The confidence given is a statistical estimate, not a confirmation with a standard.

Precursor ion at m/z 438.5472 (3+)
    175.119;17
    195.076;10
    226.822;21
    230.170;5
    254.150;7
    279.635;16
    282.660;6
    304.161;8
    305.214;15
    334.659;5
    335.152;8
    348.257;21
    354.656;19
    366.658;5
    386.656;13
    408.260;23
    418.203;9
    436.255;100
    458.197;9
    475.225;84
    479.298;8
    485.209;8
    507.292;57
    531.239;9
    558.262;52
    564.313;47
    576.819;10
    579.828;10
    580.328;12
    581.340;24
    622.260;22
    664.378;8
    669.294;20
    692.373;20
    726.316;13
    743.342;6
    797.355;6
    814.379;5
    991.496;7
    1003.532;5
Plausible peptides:
1. (+304.21)-MAGQM(+15.99)GNER (confidence 0.99)
Modifications: a TMTpro tag on the N-terminus and oxidation on M5
Calculated monoisotopic mass: 1312.6188 Da
Explained intensity: 66%
Bonds covered: 8 of 8
Observed mass: 1312.620 Da
Stretches of unproven order: none
Ions assigned: y1 at 175.119, y2 at 304.161, y3 at 418.203, y4 at 475.225, y5 at 622.260, b1 at 436.255, b2 at 507.292, b3 at 564.313, b4 at 692.373, y4-NH3 at 458.197, y5-CH4SO at 558.262, y6-H2O²⁺ at 366.658, y7-CH4SO at 743.342, y8-CH4SO at 814.379, a1 at 408.260, a2 at 479.298, a4 at 664.378, tag ion at 305.214

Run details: Cleavage enzyme: trypsin. The instrument used was Orbitrap Fusion Lumos.